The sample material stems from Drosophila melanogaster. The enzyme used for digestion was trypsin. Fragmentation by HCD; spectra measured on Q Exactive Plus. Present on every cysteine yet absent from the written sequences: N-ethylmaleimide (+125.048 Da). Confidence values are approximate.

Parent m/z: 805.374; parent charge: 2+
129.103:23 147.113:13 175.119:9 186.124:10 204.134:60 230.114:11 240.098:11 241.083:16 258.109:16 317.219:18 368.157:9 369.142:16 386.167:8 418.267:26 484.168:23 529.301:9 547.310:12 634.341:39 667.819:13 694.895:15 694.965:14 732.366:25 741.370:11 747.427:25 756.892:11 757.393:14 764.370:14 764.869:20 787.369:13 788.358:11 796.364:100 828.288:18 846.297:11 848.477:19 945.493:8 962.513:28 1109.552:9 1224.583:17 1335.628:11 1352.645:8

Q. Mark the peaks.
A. 147.113 y1 +K; 204.134 y2 +G; 317.219 y3 +L; 418.267 y4 +T; 547.310 y5 +E; 634.341 y6 +S; 747.427 y7 +L; 848.477 y8 +T; 962.513 y9 +N; 1109.552 y10 +M(+15.99); 1224.583 y11 +D; 1352.645 y12 +Q; 258.109 b2 +QE; 386.167 b3 +Q; 129.103 y1-H2O; 186.124 y2-H2O; 529.301 y5-H2O; 945.493 y9-NH3; 667.819 y12-H2O++; 240.098 b2-H2O; 241.083 b2-NH3; 368.157 b3-H2O; 369.142 b3-NH3; 484.168 b4-NH3; 846.297 b7-NH3; 230.114 a2; 796.364 prec-H2O++

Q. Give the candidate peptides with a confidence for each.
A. QEQDM(+15.99)NTLSETLGK
Confidence in the match: high
Alternatives: -

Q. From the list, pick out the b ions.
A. b2 and b3.

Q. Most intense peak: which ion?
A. m/z 796.364: prec-H2O++, the whole peptide after loss of water.

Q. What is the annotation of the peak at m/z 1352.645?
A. Ion y12 is the peak at m/z 1352.645: the last 12 residues (QDMNTLSETLGK), charge 1+.